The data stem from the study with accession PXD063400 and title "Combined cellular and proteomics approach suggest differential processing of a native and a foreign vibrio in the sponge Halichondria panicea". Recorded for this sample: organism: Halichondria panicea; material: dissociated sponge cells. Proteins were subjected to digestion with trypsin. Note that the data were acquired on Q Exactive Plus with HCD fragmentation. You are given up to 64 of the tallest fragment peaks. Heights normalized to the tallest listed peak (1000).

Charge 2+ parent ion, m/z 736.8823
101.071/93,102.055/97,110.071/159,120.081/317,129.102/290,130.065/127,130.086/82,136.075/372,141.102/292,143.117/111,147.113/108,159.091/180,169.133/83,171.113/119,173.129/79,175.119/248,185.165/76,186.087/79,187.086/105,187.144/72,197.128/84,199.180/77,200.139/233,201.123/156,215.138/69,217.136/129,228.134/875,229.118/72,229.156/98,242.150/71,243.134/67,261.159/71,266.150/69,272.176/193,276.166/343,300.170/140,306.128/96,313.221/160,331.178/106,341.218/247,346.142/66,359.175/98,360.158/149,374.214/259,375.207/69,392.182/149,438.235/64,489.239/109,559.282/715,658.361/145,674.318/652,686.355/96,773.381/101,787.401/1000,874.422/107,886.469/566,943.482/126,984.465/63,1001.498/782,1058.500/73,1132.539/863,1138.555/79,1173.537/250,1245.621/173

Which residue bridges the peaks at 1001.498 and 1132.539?
The residue mass of methionine (M) is 131.040, which matches the gap of 131.041.

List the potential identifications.
- GGIIMDVINADQAR (near certain)

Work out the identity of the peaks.
175.119 y1; 374.214 y3; 489.239 y4; 674.318 y6; 787.401 y7; 886.469 y8; 1001.498 y9; 1132.539 y10; 1245.621 y11; 228.134 b3; 341.218 b4; 686.355 b7; 984.465 y9-NH3; 200.139 a3; 313.221 a4; 658.361 a7; 143.117 internal GI-CO; 171.113 internal GI; 186.087 internal NA; 346.142 internal MDV; 360.158 internal IMD; 101.071 imm Q

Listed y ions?
y1, y3, y4, y6, y7, y8, y9, y10 and y11.